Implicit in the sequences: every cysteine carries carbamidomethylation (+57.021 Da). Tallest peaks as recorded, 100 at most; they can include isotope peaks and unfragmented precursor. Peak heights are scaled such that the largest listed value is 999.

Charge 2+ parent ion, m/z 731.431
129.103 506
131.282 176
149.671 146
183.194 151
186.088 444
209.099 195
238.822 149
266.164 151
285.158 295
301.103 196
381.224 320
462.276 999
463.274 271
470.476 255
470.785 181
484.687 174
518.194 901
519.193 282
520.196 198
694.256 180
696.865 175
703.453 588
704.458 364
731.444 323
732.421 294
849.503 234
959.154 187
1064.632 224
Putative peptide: GQVLSKPGSVKPHK
Confidence: fairly confident
Mods: none
Calculated mass: 1460.8463 Da
Explained intensity: 25%
Bonds covered: 5 of 13
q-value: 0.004
Neutral mass: 1460.847 Da
Residues the ladder does not order: G1-Q2, S5-K6, P7-K11, P12-K14
Marked peaks: y1-18 (129.103), b2 (186.088), y2-18 (266.164), b3 (285.158), y3 (381.224), y8 (849.503), y10 (1064.632)

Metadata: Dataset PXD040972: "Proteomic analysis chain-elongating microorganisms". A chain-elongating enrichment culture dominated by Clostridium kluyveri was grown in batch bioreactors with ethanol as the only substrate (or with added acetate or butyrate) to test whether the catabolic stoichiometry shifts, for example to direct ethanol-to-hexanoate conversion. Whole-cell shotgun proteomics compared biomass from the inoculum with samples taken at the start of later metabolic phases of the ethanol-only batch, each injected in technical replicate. Experimental condition: organism: Clostridium kluyveri-dominated enrichment culture; material: cell pellet; medium: mineral medium. Peptides were generated by digestion with trypsin. Acquisition details: instrument Q Exactive, fragmentation HCD.